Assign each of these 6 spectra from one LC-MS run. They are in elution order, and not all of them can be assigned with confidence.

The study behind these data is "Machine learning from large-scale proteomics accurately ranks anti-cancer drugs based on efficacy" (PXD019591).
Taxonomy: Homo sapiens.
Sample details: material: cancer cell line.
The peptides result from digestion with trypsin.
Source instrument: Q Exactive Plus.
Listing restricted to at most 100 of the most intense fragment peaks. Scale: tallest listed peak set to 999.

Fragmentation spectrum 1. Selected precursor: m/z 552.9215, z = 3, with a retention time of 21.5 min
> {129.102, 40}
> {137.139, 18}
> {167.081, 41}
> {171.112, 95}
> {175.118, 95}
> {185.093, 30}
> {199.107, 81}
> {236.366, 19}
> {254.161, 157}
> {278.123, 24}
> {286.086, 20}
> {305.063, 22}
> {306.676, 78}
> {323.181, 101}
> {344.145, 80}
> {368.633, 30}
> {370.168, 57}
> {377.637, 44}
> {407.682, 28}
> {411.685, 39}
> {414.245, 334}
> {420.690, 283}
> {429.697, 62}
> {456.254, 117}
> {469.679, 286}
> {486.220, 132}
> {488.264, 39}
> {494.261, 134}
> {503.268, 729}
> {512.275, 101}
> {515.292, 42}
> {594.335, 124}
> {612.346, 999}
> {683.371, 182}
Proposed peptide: S(ph)HHAASTTTAPTPAAR
Match probability: 95%
Calculated monoisotopic mass: 1655.7417 Da | Precursor error: +0.6 ppm | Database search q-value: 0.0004
Interpreted peaks: internal-PT-CO 171.112; y1 175.118; internal-PT 199.107; b2 305.063; y6(2+) 306.676; b3-H3PO4 344.145; b7-H2O(2+) 377.637; y4 414.245; b5-H3PO4 486.220; y5 515.292; y6-H2O 594.335; y6 612.346

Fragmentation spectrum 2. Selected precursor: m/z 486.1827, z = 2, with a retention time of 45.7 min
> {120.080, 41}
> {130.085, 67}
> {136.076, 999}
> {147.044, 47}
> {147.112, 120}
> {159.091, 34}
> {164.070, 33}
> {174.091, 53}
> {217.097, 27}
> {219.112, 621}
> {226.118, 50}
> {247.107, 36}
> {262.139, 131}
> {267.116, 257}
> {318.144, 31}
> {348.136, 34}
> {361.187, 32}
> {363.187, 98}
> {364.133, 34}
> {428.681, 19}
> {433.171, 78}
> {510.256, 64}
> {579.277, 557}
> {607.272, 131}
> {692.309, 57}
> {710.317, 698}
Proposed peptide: YMS(ph)FTDK
Match probability: 99%
Calculated monoisotopic mass: 970.3507 Da | Precursor error: +0.1 ppm | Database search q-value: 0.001
Interpreted peaks: imm F 120.080; y1-NH3 130.085; imm Y 136.076; y1 147.112; y2 262.139; a2 267.116; y3 363.187; b3-H3PO4 364.133; y4 510.256; y5-H3PO4 579.277; y6-H3PO4 710.317

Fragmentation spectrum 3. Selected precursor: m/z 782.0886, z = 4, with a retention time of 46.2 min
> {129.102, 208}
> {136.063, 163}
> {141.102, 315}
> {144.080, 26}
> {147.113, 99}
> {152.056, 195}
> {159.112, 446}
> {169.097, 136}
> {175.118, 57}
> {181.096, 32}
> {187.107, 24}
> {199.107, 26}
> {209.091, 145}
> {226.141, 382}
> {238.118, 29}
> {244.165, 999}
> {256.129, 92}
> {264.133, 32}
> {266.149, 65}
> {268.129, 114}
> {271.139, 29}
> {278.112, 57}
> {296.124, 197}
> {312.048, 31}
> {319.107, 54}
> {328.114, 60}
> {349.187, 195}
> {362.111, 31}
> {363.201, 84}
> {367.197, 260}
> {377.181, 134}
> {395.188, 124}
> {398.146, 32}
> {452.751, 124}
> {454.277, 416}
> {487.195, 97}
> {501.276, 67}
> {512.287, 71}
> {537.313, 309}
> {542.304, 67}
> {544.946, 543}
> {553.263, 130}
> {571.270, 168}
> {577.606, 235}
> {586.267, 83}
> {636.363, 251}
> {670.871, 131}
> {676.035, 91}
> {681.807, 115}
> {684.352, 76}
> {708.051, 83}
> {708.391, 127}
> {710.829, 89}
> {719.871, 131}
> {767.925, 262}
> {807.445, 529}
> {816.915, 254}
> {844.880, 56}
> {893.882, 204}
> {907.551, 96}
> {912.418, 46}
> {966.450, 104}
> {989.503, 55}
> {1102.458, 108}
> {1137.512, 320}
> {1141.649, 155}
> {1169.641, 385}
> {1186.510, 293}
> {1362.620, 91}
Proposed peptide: EPSVPASC(cam)AVSATYERS(ph)PS(ph)PAHLPDDPK
Match probability: 10%
Lower-ranked matches: EPS(ph)VPASC(cam)AVSATYERSPS(ph)PAHLPDDPK (confidence 10%); EPS(ph)VPASC(cam)AVSATYERS(ph)PSPAHLPDDPK (confidence 10%)
The site of the modification is ambiguous.
Interpreted peaks for the first candidate: y1-H2O 129.102; y1 147.113; a2 199.107; b2-H2O 209.091; y2 244.165; b3-H2O 296.124; b4-H2O 395.188; y5-H2O 553.263; y5 571.270; y6 684.352; b16-NH3(2+) 844.880; y9 989.503

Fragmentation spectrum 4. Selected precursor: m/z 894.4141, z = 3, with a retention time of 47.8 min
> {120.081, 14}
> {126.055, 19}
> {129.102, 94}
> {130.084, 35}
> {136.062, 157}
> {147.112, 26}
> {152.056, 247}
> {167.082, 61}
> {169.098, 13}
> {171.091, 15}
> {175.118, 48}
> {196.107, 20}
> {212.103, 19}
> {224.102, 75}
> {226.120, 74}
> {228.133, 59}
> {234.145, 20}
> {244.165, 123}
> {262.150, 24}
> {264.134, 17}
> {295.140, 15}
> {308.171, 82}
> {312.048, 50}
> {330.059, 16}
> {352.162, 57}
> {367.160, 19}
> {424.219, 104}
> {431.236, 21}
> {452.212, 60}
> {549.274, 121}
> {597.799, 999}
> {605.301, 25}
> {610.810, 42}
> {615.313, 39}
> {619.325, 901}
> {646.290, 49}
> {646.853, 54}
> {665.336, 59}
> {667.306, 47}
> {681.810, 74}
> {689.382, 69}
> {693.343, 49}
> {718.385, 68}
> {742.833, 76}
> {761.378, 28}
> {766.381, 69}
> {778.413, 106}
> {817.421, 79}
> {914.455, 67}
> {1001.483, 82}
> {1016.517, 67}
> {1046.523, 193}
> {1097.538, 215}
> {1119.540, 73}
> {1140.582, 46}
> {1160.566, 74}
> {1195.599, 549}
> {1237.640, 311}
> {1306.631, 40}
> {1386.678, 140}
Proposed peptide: KSFSKEELMSS(ph)DLEETAGSTSIPK
Match probability: 20%
Lower-ranked matches: KSFSKEELMS(ph)SDLEETAGSTSIPK (confidence 15%); KS(ph)FSKEELMSSDLEETAGSTSIPK (confidence 10%); KSFS(ph)KEELMSSDLEETAGSTSIPK (confidence 10%)
The site of the modification is ambiguous.
Interpreted peaks for the first candidate: imm F 120.081; y1-H2O 129.102; y1-NH3 130.084; y1 147.112; y2 244.165; y6-NH3(2+) 308.171; y9(2+) 431.236; y7 689.382; y11 1119.540

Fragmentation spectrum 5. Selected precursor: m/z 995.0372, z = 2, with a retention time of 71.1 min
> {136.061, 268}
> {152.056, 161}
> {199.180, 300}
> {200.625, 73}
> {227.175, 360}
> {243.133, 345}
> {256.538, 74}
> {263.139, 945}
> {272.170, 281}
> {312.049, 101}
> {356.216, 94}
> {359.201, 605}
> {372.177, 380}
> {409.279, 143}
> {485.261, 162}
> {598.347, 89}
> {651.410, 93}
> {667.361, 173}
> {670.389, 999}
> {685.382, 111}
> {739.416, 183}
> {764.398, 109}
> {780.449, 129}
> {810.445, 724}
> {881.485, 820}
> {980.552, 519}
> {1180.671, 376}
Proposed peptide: IIIEELSLVAAS(ph)PTLSPR
Match probability: 99%
Calculated monoisotopic mass: 1988.0595 Da | Precursor error: +0.2 ppm
Interpreted peaks: a2 199.180; b2 227.175; internal-IE 243.133; y2 272.170; internal-IIE 356.216; y3 359.201; internal-IEE 372.177; internal-IIEE 485.261; b5 598.347; y6 670.389; y7-H3PO4 739.416; b7-H2O 780.449; y8-H3PO4 810.445; y9-H3PO4 881.485; y10-H3PO4 980.552; y12-H3PO4 1180.671

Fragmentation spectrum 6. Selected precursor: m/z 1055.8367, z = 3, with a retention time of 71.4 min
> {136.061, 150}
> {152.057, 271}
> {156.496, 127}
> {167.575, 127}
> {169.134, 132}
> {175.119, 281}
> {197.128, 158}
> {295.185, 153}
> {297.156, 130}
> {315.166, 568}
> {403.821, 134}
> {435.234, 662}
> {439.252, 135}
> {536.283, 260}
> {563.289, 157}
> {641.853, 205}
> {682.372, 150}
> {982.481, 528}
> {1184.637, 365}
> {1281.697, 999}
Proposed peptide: NSLPVPVLETYNTC(cam)DT(ph)PPPLNNLTPYR
Match probability: 30%
Lower-ranked matches: NSLPVPVLETY(ph)NTC(cam)DTPPPLNNLTPYR (confidence 15%); NSLPVPVLETYNT(ph)C(cam)DTPPPLNNLTPYR (confidence 10%); NSLPVPVLET(ph)YNTC(cam)DTPPPLNNLTPYR (confidence 5%)
The site of the modification is ambiguous.
Interpreted peaks for the first candidate: internal-PV-CO 169.134; y1 175.119; internal-PV 197.128; b3-H2O 297.156; b3 315.166; y3 435.234; internal-PVLE 439.252; y4 536.283; y10 1184.637; y11 1281.697